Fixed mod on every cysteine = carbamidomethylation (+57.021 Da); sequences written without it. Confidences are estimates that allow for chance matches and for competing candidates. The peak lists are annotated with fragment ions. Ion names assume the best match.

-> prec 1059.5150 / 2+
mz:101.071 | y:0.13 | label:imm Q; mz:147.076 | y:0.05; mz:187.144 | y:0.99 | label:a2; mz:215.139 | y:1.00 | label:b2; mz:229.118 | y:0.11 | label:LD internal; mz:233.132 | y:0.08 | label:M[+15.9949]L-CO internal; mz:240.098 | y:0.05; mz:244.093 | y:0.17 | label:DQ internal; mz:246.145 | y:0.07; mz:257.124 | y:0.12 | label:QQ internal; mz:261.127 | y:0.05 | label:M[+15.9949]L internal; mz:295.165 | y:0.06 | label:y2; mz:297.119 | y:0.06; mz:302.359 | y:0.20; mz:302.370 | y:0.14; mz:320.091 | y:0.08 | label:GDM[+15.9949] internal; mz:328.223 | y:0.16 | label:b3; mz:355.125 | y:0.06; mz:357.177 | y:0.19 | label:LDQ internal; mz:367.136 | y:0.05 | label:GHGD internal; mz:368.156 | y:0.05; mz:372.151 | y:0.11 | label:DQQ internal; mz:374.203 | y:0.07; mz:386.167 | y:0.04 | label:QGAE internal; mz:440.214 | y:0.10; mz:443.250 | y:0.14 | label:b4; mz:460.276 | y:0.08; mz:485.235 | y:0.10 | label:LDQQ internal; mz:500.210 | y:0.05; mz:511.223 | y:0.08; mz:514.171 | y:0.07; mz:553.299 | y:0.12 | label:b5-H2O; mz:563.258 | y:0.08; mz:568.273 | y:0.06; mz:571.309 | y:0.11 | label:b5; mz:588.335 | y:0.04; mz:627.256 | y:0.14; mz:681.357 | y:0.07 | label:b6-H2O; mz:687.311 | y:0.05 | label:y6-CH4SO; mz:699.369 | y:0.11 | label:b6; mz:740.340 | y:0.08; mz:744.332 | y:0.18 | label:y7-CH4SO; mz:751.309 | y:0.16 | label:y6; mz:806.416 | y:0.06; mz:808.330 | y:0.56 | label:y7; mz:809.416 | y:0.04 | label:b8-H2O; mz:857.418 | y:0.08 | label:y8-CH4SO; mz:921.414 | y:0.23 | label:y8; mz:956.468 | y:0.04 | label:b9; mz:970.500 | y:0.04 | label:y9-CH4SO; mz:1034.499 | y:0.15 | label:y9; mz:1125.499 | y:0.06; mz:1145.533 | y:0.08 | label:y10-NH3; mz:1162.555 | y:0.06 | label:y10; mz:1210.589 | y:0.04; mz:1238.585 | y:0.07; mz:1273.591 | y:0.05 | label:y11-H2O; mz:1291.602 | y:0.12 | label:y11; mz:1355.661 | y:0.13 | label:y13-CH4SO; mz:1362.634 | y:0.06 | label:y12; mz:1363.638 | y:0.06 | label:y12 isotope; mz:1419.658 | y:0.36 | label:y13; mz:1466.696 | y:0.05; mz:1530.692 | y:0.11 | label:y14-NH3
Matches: {"TILDQQGAEQLLGHGDM[+15.9949]LY": "99%"}
Mods: oxidation on M17
Calculated mass: 2117.0099 Da
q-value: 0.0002
Peptide ends: one end was not made by the enzyme
Order taken from the database: T1-I2, H14-M17, L18-Y19

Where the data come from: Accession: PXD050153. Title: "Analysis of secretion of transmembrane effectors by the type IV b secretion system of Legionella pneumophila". The analysed material came from Legionella pneumophila. Peptides were generated by digestion with trypsin. Setup: Q Exactive, HCD.